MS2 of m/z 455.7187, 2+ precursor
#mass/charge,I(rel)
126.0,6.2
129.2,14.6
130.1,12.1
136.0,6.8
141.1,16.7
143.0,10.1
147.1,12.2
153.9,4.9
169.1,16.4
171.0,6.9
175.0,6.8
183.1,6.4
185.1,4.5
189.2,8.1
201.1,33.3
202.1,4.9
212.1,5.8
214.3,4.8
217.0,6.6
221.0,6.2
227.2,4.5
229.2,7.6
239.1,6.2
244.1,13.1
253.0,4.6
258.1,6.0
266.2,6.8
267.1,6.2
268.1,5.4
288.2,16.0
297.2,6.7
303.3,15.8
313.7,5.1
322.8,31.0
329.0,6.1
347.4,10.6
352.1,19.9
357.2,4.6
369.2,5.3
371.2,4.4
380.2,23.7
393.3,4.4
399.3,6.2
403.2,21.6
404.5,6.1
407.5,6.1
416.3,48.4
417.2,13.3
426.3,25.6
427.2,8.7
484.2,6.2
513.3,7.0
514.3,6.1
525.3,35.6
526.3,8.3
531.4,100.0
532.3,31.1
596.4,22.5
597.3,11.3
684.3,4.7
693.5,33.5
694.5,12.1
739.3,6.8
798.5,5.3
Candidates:
1) SEYQDLR | 0.95
Modifications: none; Matched intensity: 28%; Bonds covered: 4 of 6; Neutral mass: 909.423 Da
Fragment annotation:
y4: 531.4
y4 isotope: 532.3
b3: 380.2
y3: 403.2
a3: 352.1
y2: 288.2
a2: 189.2
y4-H2O: 513.3
b2: 217.0

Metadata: Organism: Homo sapiens. Experimental condition: material: endomyocardial biopsy, amyloid-rich microdissected area; clinical group: cardiac amyloidosis; extract: S-Trap tryptic digest. enzyme=trypsin. Instrument used: Orbitrap Fusion. Fragmentation used: HCD. Expect fragment mass errors of up to 0.5 m/z.